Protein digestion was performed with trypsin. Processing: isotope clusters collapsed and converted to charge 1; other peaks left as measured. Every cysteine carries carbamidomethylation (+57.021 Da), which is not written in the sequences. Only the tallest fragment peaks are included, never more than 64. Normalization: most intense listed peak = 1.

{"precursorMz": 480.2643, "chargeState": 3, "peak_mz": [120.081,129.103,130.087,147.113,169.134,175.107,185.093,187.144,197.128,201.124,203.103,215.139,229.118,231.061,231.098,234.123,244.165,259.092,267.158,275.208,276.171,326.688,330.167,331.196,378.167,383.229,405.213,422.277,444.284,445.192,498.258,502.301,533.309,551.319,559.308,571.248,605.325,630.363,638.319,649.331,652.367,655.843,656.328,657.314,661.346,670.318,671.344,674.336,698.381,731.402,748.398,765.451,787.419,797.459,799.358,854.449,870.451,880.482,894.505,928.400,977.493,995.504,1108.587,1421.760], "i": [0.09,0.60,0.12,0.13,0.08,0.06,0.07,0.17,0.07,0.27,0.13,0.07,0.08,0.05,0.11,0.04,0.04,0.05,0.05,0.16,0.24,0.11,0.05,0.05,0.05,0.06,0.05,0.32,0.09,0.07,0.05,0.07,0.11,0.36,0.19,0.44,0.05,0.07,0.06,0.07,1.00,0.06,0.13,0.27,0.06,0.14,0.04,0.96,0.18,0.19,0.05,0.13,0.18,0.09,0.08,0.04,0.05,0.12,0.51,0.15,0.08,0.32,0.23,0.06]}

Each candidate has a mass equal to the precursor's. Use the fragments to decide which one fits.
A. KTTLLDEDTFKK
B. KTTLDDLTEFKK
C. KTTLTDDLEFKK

Best fit: B
Count the b and y ions that match: 10 for A, 19 for B and 11 for C.

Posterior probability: 0.99
Fragment matches: 147.113 y1, 275.208 y2, 422.277 y3, 551.319 y4, 652.367 y5, 326.688 y5^2, 765.451 y6, 383.229 y6^2, 880.482 y7, 995.504 y8, 498.258 y8^2, 1108.587 y9, 605.325 y10^2, 655.843 y11^2, 331.196 b3, 444.284 b4, 559.308 b5, 674.336 b6, 787.419 b7, 129.103 y1-18, 130.087 y1-17, 533.309 y4-18, 267.158 y4-18^2, 977.493 y8-18, 656.328 b6-18, 657.314 b6-17, 870.451 b8-18, 175.107 TT-28 internal, 185.093 TT-18 internal, 187.144 TL-28 internal, 197.128 TL-18 internal, 201.124 LD-28 internal, 203.103 TT internal, 215.139 TL internal, 229.118 LD internal, 231.061 DD internal, 231.098 TE internal, 276.171 FK internal, 330.167 TLD internal, 378.167 TEF internal, 405.213 EFK internal, 445.192 TLDD internal, 120.081 immonium F